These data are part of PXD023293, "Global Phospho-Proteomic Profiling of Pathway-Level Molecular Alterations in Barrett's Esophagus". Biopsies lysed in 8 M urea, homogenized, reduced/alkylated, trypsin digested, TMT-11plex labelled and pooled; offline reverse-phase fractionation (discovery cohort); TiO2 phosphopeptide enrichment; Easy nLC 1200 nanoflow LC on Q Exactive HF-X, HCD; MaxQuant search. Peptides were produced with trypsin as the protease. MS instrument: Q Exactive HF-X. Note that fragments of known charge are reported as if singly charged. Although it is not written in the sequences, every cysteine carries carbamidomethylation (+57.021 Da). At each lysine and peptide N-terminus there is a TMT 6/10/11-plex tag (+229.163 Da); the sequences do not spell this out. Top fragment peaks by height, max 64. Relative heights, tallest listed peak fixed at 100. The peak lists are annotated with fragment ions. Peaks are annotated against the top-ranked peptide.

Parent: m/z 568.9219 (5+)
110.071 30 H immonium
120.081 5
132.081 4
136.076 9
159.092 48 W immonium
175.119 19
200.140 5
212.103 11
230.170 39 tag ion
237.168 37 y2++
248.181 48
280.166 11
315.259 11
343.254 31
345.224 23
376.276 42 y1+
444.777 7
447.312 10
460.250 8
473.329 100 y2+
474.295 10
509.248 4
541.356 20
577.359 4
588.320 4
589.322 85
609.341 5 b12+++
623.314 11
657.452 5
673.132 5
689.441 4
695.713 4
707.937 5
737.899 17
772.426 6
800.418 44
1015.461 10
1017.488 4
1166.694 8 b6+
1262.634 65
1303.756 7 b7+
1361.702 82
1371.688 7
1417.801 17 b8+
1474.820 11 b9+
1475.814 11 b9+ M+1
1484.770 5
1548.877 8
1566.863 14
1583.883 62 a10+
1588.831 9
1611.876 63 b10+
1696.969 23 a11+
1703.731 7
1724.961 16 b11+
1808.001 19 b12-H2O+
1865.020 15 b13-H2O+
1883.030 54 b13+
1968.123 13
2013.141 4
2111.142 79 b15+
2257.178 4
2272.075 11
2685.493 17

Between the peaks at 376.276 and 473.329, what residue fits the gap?
Measured gap 97.053 versus residue mass 97.053: a match to proline (P).

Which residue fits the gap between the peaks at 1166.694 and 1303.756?
Taking the difference yields 137.062, in agreement with histidine (H), residue mass 137.059.

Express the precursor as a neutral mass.
In daltons, 2839.573, from (m/z − 1.00728) × 5.

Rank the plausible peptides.
* AHELKEHNGHITGIDWAPK (confidence 99%)

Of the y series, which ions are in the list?
y1 and y2.

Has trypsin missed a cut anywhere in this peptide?
Yes, 1; the enzyme did not cut after K5.